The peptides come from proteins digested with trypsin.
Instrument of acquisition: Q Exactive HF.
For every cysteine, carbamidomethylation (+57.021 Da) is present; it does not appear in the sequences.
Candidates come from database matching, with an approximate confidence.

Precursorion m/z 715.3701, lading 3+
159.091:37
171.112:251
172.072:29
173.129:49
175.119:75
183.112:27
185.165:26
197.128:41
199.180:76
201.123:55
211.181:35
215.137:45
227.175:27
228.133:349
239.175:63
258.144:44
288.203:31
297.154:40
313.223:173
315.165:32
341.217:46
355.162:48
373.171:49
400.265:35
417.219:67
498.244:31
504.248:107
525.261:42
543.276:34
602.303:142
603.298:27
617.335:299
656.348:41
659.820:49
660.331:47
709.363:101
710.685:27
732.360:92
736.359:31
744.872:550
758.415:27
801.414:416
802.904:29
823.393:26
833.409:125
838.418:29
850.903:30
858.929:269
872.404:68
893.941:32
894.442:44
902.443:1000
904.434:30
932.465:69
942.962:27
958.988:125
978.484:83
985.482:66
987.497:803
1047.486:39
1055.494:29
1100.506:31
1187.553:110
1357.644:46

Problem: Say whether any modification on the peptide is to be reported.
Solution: None.

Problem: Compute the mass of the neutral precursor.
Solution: A neutral mass of 2143.088 Da follows from (m/z − 1.00728) × 3.

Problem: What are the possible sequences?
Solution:
* GLGLSDIGLDRDVTDLSGGQR (almost certain)

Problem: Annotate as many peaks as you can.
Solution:
171.112: b2
173.129: LS-28 internal
175.119: y1
183.112: LS-18 internal
201.123: LS internal
228.133: b3
258.144: GLS internal
313.223: a4
315.165: LSGG internal
341.217: b4
373.171: GLSD internal
417.219: y4
504.248: y5
525.261: b6-18
543.276: b6
602.303: y11^2+
617.335: y6
659.820: y12^2+
709.363: prec-18^3+
732.360: y7
736.359: y14-17^2+
744.872: y14^2+
801.414: y15^2+
833.409: y8
858.929: y16^2+
902.443: y17^2+
958.988: y18^2+
978.484: y19-18^2+
985.482: b20^2+
987.497: y19^2+

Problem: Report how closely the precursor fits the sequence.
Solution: The calculated m/z equals 715.3696; accordingly, the error equals +0.7 ppm.

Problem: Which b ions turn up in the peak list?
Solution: b2, b3, b4, b6 and b20.